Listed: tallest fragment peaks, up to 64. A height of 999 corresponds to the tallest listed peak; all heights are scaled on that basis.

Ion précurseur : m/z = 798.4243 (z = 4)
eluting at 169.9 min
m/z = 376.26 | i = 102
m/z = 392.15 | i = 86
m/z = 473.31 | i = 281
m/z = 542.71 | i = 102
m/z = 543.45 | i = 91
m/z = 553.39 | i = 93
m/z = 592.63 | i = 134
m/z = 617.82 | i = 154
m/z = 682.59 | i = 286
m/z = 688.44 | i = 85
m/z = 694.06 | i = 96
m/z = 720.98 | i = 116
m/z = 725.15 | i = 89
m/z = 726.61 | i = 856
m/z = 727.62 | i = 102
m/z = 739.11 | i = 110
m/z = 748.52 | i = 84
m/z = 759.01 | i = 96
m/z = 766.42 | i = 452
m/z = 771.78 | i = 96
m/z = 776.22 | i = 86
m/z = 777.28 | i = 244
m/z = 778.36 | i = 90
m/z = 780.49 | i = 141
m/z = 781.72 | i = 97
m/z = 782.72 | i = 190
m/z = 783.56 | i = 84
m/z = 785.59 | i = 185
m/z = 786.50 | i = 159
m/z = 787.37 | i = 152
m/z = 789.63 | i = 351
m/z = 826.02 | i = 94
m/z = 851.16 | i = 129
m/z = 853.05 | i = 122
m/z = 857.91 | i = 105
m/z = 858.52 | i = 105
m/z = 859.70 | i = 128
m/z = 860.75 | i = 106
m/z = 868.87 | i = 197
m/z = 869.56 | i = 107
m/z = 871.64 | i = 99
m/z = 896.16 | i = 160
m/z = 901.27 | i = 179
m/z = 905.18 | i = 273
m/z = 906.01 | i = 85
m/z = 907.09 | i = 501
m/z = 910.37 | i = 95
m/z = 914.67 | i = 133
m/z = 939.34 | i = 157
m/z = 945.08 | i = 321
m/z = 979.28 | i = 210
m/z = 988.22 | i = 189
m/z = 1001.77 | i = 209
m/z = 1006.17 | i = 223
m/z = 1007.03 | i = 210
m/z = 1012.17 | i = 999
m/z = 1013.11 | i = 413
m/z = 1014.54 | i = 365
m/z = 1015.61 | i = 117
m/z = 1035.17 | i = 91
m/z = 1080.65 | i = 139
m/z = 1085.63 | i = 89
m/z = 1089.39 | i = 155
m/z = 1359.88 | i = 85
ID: [+229.1629]-FEEK[+229.1629]LEELENVSRDPSNENPK[+229.1629] (0.99)
Elemental formula: C130[13C]12H227N32[15N]3O47
Calculated mass: 3189.6762 Da
Matched intensity: 31%
Protein match: RNA helicase (Rig1, A0A8I6GKW7)
Location: 591-611
Taxon: Rattus norvegicus
Assignments: 376.26 -> y1, 473.31 -> y2, 553.39 -> b5^2, 617.82 -> b6^2, 726.61 -> b14^3, 739.11 -> b8^2, 759.01 -> b15^3, 826.02 -> b17^3, 853.05 -> y18^3, 857.91 -> y13^2, 907.09 -> b19^3, 910.37 -> b11^2, 914.67 -> y14^2, 979.28 -> y15^2, 1014.54 -> y7, 1015.61 -> y7 13C, 1089.39 -> b14^2, 1359.88 -> b19^2

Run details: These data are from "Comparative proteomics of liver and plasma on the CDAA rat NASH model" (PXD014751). Organism of origin: Rattus norvegicus. Recorded for this sample: strain: Han Wistar (RjHan:WI); time: 12 weeks on diet; diet: CDAA and CSAA animals mixed in one TMT plex. enzyme=trypsin. The instrument in this experiment was Orbitrap Fusion Lumos; ions were fragmented by CID. The fragment scans are low resolution (about ±0.5 m/z).